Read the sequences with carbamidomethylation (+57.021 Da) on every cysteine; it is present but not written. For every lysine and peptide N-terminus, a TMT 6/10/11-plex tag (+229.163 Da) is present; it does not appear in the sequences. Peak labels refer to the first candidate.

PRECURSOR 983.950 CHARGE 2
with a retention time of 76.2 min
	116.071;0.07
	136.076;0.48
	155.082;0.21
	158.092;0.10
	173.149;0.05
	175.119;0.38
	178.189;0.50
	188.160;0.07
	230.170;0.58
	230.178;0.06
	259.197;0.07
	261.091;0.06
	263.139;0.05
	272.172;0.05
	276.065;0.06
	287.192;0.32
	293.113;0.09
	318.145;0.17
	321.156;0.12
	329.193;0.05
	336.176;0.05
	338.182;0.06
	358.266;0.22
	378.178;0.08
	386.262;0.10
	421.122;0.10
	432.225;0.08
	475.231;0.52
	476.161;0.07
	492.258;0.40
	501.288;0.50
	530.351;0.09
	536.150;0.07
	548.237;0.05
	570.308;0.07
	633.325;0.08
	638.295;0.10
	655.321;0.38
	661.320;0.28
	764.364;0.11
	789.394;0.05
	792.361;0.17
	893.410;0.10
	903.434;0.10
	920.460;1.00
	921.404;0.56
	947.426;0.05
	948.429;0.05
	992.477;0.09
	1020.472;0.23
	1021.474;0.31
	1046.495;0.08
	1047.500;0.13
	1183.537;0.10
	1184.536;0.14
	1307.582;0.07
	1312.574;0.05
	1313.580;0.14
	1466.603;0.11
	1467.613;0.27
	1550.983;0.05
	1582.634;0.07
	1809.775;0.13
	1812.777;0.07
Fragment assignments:
| m/z | ion |
|---|---|
| 175.12 | y1 +R |
| 338.18 | y2 +Y |
| 492.26 | y4 +PG |
| 655.32 | y5 +Y |
| 947.43 | y7 +YE |
| 1046.50 | y8 +V |
| 1466.60 | y11 +CME |
| 287.19 | b1 +G |
| 386.26 | b2 +V |
| 501.29 | b3 +D |
| 661.32 | b4 +C |
| 792.36 | b5 +M |
| 921.40 | b6 +E |
| 1020.47 | b7 +V |
| 1183.54 | b8 +Y |
| 1312.57 | b9 +E |
| 158.09 | y1-NH3 |
| 321.16 | y2-NH3 |
| 378.18 | y3-NH3 |
| 475.23 | y4-NH3 |
| 638.30 | y5-NH3 |
| 259.20 | a1 |
| 358.27 | a2 |
| 633.33 | a4 |
| 764.36 | a5 |
| 893.41 | a6 |
| 992.48 | a7 |
| 155.08 | PG internal |
| 261.09 | ME internal |
| 263.14 | VY internal |
| 276.07 | DC internal |
| 293.11 | YE internal |
| 318.15 | YPG internal |
| 421.12 | CME internal |
| 536.15 | DCME internal |
| 136.08 | imm(Y) |
| 230.17 | tag ion |
| 948.43 | y7+i |
| 1184.54 | b8+i |
Proposed peptide: GVDCMEVYEYPGYR (confidence 99%)
Matched intensity: 67% | Cleavages seen: 12 of 13 | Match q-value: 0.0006 | Species: Homo sapiens

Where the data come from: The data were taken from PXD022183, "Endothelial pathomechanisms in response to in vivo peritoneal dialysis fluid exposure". The sample originates from Homo sapiens. Proteins were subjected to digestion with trypsin. The spectra come from Q Exactive, and fragmentation was by HCD.